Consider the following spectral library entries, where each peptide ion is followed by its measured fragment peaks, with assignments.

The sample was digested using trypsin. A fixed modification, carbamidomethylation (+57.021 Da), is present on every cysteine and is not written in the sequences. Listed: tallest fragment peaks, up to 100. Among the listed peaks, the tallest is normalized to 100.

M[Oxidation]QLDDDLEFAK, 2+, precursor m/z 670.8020
84.087[25%]
86.103[42%]
101.078[42%]
120.087[39%]
129.111[34%]
130.094[26%]
136.083[29%]
147.120[42%]
165.072[100%]
178.064[25%]
195.081[43%]
201.125[50%] "y2-NH3"
212.108[25%]
218.157[39%] "y2"
224.150[23%]
229.122[43%]
231.062[28%]
231.089[25%]
235.117[28%]
249.150[25%]
252.141[21%]
259.082[49%] "b2-NH3"
262.159[38%]
276.101[32%] "b2"
280.133[23%]
290.145[18%]
293.116[21%]
297.191[15%]
316.136[15%]
325.193[42%]
328.088[21%]
344.153[30%]
346.094[96%]
354.130[14%]
357.166[15%]
358.173[18%]
360.128[16%]
365.215[57%] "y3"
365.231[28%]
389.190[39%] "b3"
405.177[18%]
413.164[25%]
423.168[19%]
431.178[21%]
441.175[22%]
454.198[14%]
455.176[24%]
459.161[25%]
459.209[17%]
473.184[38%]
487.211[18%]
494.242[18%] "y4"
520.194[14%]
525.208[23%]
538.226[16%]
543.177[14%]
552.185[17%]
561.212[14%]
570.194[45%]
573.211[15%]
588.219[46%]
597.198[22%]
607.351[22%] "y5"
635.226[24%]
646.281[14%]
656.243[14%]
683.261[11%]
699.240[11%]
701.271[10%]
705.250[10%]
722.363[25%] "y6"
731.291[10%]
765.317[10%]
783.362[11%]
796.341[15%]
802.330[11%]
804.343[11%]
812.329[11%]
837.378[23%] "y7"
839.305[10%]
867.393[23%]
924.357[7%]
952.405[28%]
952.445[21%] "y8"
962.388[8%]
982.352[7%]
998.388[7%]
1045.434[7%]
1064.492[7%]
1065.502[24%] "y9"
1176.532[23%] "b10-H2O"
1180.456[8%]
Confidence: 99%

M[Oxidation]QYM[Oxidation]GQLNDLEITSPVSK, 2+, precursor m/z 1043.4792
86.104[28%]
101.075[33%]
165.072[26%]
175.125[39%]
197.134[46%]
216.131[53%] "y2-H2O"
230.085[46%]
234.148[66%] "y2"
259.075[41%] "b2-NH3"
276.102[100%] "b2"
281.172[28%]
284.153[28%]
288.214[40%]
301.138[36%]
311.111[53%]
339.172[26%]
340.138[46%]
343.163[39%] "LND internal"
356.223[32%] "LEI internal"
368.153[26%]
375.165[93%] "b3-CH4SO"
385.157[26%]
399.203[39%]
430.269[80%] "y4"
439.173[48%] "b3"
496.263[36%]
513.277[53%]
517.298[92%] "y5"
608.355[28%]
618.341[83%] "y6"
652.291[22%]
686.336[13%]
698.367[13%]
707.410[15%]
731.432[39%] "y7"
740.384[20%]
755.404[17%]
770.372[28%]
771.283[13%] "b6"
781.414[13%]
792.339[20%]
821.358[13%]
833.349[13%]
853.399[20%]
860.459[33%] "y8"
884.386[20%] "b7"
906.419[22%]
1026.529[20%]
1135.379[15%]
1177.615[13%]
1202.493[13%]
1202.605[53%] "y11"
1209.650[13%]
1315.648[20%]
1315.713[39%] "y12"
1387.620[13%]
1505.601[13%]
Confidence: 99%

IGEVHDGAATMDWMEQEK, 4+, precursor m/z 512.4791
84.050[25%]
84.086[11%]
86.103[69%]
101.077[9%]
102.063[9%]
104.059[60%]
110.077[34%]
129.070[14%]
129.110[34%]
130.070[20%] "y2-NH3^2"
130.094[15%]
132.086[19%]
132.094[9%]
136.081[28%]
147.117[19%] "y1"
159.095[100%] "imm. W"
159.107[29%]
170.065[14%]
171.119[14%] "b2"
187.087[9%]
187.098[16%]
195.086[13%]
205.103[12%]
212.108[12%]
233.102[22%]
240.098[37%]
240.113[9%]
240.139[10%]
241.084[18%]
247.080[10%]
253.098[36%]
256.104[14%]
258.112[16%]
258.149[32%] "y2-H2O"
274.123[19%]
275.211[10%]
276.147[10%]
276.164[15%] "y2"
284.107[18%]
290.151[10%]
302.112[15%]
310.120[16%] "HDG internal"
327.140[17%]
348.123[10%] "TMD internal"
352.168[13%] "VHD internal"
368.180[10%]
376.194[10%]
381.153[25%] "HDGA internal"
386.195[13%]
386.211[13%] "y3-H2O"
387.193[35%] "y3-NH3"
389.150[17%] "MEQ internal"
395.211[14%]
404.209[15%] "y3"
423.204[21%] "GEVH internal"
453.222[15%]
480.217[20%]
491.278[11%]
498.214[9%]
508.290[12%] "a5"
515.237[25%] "y4-H2O"
515.258[24%]
525.228[15%]
533.241[23%]
533.261[36%] "y4"
533.277[11%]
535.225[15%]
536.265[11%]
536.288[11%] "b5"
538.225[22%]
549.247[12%]
551.266[15%]
553.240[9%]
595.248[9%]
634.302[11%]
651.305[23%] "b6"
664.279[49%]
664.303[11%] "y5"
664.324[15%]
666.276[43%]
680.284[10%]
687.316[12%]
708.335[13%] "b7"
737.315[15%]
751.364[14%]
779.358[26%] "b8"
779.394[11%]
820.339[18%]
820.381[13%]
838.342[10%]
850.385[40%] "b9"
850.428[14%]
933.381[16%]
933.443[29%] "b10-H2O"
951.383[9%]
951.437[11%] "b10"
965.373[17%] "y7"
1084.456[13%]
1197.470[12%] "y9"
1197.528[9%] "b12"
Confidence: 99%

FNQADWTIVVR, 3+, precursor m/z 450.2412
84.056[12%]
86.104[44%]
101.079[9%]
116.075[8%]
120.088[58%]
120.099[14%]
130.072[47%]
130.100[15%]
132.085[10%]
142.108[9%]
147.121[7%]
159.091[11%] "imm. W"
159.106[27%]
169.088[11%]
170.065[8%]
171.156[15%]
175.089[8%]
175.124[67%] "y1"
185.170[12%]
187.085[9%]
187.146[15%]
187.161[8%]
199.150[9%]
200.112[10%]
203.088[13%]
213.167[8%]
215.151[15%]
217.101[16%]
217.142[15%]
225.124[9%]
226.093[17%]
243.118[22%]
245.098[14%] "b2-NH3"
251.120[8%]
257.154[9%]
257.166[28%] "y2-NH3"
262.129[18%] "b2"
269.124[11%]
269.138[12%]
274.194[32%] "y2"
276.177[8%]
280.102[8%]
286.155[12%]
294.183[19%]
294.197[17%] "y5^2"
297.127[10%]
298.109[7%]
314.147[7%] "NQA internal"
314.214[7%] "TIV internal"
315.125[7%]
316.171[7%]
338.222[7%]
342.136[10%]
345.152[9%]
356.129[9%]
356.231[10%] "y3-NH3"
369.188[7%]
373.143[12%] "b3-NH3"
373.257[100%] "y3"
383.182[6%]
390.180[9%] "b3"
395.127[13%]
399.163[15%]
399.184[6%]
407.264[12%]
412.150[10%]
420.170[6%]
426.251[13%]
429.173[11%] "NQAD internal"
461.211[7%] "b4"
469.318[6%] "y4-NH3"
474.196[6%] "ADWT internal"
480.218[16%]
486.328[62%]
486.347[53%] "y4"
498.215[26%]
498.233[21%]
498.251[12%]
514.195[6%]
538.306[9%]
543.356[6%]
567.210[7%]
569.379[6%] "y5-H2O"
576.226[7%] "b5"
587.364[10%]
587.377[14%]
587.392[47%] "y5"
599.277[26%]
609.257[8%]
609.331[9%]
609.360[11%]
626.393[9%]
627.261[26%]
627.293[11%]
717.287[6%]
740.371[9%]
741.411[14%]
755.445[7%] "y6-H2O"
773.458[9%] "y6"
923.480[7%]
Confidence: 99%

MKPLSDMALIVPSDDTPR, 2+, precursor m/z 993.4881
84.087[59%]
120.090[17%]
129.107[35%]
157.105[17%] "y1-H2O"
175.119[47%] "y1"
175.133[24%]
183.160[71%]
202.110[24%]
211.153[27%]
219.102[21%]
255.148[39%] "y2-NH3"
255.169[16%]
262.142[19%]
270.184[25%]
272.180[39%] "y2"
288.212[20%]
298.177[55%] "PLS internal"
300.156[23%]
316.101[20%] "SDM-H2O internal"
316.165[35%] "MAL internal"
318.117[20%] "DMA internal"
329.197[43%] "a3"
334.112[20%] "SDM internal"
357.202[20%] "b3"
367.209[26%]
371.194[25%]
373.207[20%]
373.226[72%] "y3"
373.240[35%]
395.191[24%]
400.256[21%]
405.156[20%]
409.214[28%]
413.190[39%]
413.209[100%] "PLSD internal"
415.145[35%] "PSDD internal"
468.235[55%]
470.212[35%]
488.247[39%] "y4"
488.267[27%]
496.227[16%]
498.179[20%]
498.227[20%]
516.183[27%]
526.271[16%]
531.289[16%]
544.242[32%] "PLSDM internal"
554.303[17%]
559.295[16%]
579.250[18%]
586.285[24%]
587.284[25%]
597.278[29%]
615.244[20%]
615.301[31%]
632.326[16%]
728.345[27%]
734.398[24%]
743.365[24%]
768.411[13%]
769.344[44%] "y7-H2O"
770.307[20%] "y7-NH3"
787.309[20%]
787.350[67%] "y7"
787.369[47%]
787.437[20%]
842.375[16%]
856.440[16%]
869.375[21%] "y8-NH3"
886.393[39%]
886.432[48%] "y8"
960.526[20%]
969.525[21%] "b9-H2O"
999.466[24%]
999.497[47%] "y9"
999.529[43%]
1032.546[43%]
1097.649[16%]
1112.517[20%]
1112.557[31%] "y10"
1112.641[16%]
1178.608[21%]
1183.575[43%]
1183.636[31%] "y11"
1279.628[24%] "b12-NH3"
1314.632[29%] "y12"
1377.652[12%]
1394.633[16%]
1394.705[20%]
1395.673[16%]
1429.700[21%] "y13"
1498.657[8%]
1549.764[13%]
Confidence: 99%

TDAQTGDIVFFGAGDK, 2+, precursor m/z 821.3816
129.109[24%]
147.118[24%] "y1"
171.079[28%]
185.180[16%]
189.095[40%]
200.107[33%]
217.089[100%] "b2"
226.132[16%]
230.128[16%]
274.110[47%]
286.143[32%] "GDI internal"
288.129[20%] "b3"
293.172[16%]
319.174[35%]
352.165[16%] "FFG internal"
384.159[28%]
385.141[12%]
385.220[20%]
387.187[20%] "TGDI internal"
390.208[26%] "y4"
420.204[13%]
447.205[20%]
447.232[44%] "y5"
448.183[16%]
458.251[13%]
489.218[12%]
540.270[12%]
594.282[48%] "y6"
594.310[20%]
604.280[18%]
639.258[13%]
689.269[8%] "b7"
741.323[29%]
741.343[28%] "y7"
741.373[24%]
774.308[17%]
775.300[5%]
840.413[32%] "y8"
840.466[9%]
892.420[13%]
953.467[8%] "y9"
963.474[9%]
1125.535[32%] "y11"
1226.580[28%] "y12"
1226.653[16%]
1336.599[8%] "y13-H2O"
Confidence: 99%